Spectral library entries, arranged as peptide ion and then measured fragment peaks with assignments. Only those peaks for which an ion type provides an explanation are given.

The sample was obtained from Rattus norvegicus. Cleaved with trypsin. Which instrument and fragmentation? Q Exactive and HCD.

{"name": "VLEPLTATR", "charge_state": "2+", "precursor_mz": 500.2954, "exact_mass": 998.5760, "msms": [[158.092, 2, "y1-NH3"], [173.092, 4, "internal TA"], [175.119, 17, "y1"], [183.149, 8, "internal PL-CO"], [185.165, 61, "a2"], [187.144, 24, "internal LT-CO"], [197.128, 2, "internal LT-H2O"], [211.143, 5, "internal PL"], [213.159, 34, "b2"], [215.139, 10, "internal LT"], [243.134, 5, "internal LE"], [276.166, 4, "y2"], [329.697, 15, "y6^2+"], [342.202, 2, "b3"], [347.204, 11, "y3"], [431.228, 2, "y4-NH3"], [448.251, 30, "y4"], [561.337, 14, "y5"], [658.387, 100, "y6"], [769.418, 10, "y7-H2O"], [787.430, 41, "y7"], [900.512, 5, "y8"]]}
Confidence in the match: confident, 99%

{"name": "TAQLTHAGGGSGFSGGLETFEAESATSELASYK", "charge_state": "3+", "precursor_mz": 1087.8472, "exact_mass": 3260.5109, "msms": [[147.112, 26, "y1"], [173.092, 9, "b2"], [201.087, 11, "internal EA"], [221.127, 9, "internal TF-CO"], [231.096, 11, "internal ET"], [249.123, 11, "internal TF"], [277.117, 22, "internal FE"], [310.175, 23, "y2"], [397.210, 59, "y3"], [468.245, 52, "y4"], [581.329, 27, "y5"], [652.342, 12, "b6"], [684.823, 12, "b16-H2O^2+"], [693.823, 33, "b16^2+"], [710.366, 13, "y6"], [723.376, 31, "b7"], [741.858, 11, "b17-NH3^2+"], [780.397, 12, "b8"], [797.404, 44, "y7"], [856.907, 11, "b19-NH3^2+"], [898.451, 58, "y8"], [930.432, 13, "b20-NH3^2+"], [969.493, 49, "y9"], [1038.492, 10, "b12"], [1039.503, 12, "y10-NH3"], [1056.524, 79, "y10"], [1185.561, 100, "b13"], [1238.590, 13, "y12-H2O"], [1256.599, 92, "y12"], [1272.601, 12, "b14"], [1329.616, 11, "b15"], [1368.650, 11, "b16-H2O"], [1385.648, 57, "y13"], [1386.649, 84, "b16"], [1499.723, 42, "b17"], [1532.699, 31, "y14"], [1628.779, 24, "b18"], [1633.739, 28, "y15"], [1745.765, 23, "y16-NH3"], [1762.782, 13, "y16"]]}
Confidence in the match: confident, 99%